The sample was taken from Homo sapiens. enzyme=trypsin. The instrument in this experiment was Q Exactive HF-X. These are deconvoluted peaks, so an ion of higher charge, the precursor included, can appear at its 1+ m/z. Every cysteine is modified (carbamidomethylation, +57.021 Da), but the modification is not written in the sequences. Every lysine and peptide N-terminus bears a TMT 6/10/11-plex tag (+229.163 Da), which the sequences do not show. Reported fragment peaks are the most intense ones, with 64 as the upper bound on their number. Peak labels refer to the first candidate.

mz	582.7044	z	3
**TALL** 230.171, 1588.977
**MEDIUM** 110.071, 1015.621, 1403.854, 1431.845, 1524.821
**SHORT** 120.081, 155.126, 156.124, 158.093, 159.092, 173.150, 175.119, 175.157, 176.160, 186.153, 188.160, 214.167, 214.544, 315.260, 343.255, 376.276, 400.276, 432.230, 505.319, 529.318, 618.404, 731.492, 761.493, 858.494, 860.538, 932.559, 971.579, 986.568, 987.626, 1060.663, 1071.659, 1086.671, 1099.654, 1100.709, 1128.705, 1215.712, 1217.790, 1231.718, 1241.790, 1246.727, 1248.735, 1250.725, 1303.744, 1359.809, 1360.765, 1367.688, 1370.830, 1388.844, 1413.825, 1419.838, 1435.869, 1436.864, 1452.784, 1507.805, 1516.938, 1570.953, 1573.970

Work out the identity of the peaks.
376.276 → y1 +K
505.319 → y2 +E
618.404 → y3 +L
731.492 → y4 +I
860.538 → y5 +E
1217.790 → y6 +K
1403.854 → y8 +GE
343.255 → b1 +L
400.276 → b2 +G
529.318 → b3 +E
1015.621 → b5 +KE
1128.705 → b6 +I
1241.790 → b7 +L
1370.830 → b8 +E
315.260 → a1
987.626 → a5
1100.709 → a6
230.171 → tag ion

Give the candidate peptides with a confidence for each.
{"LGEKEILEK": "high"}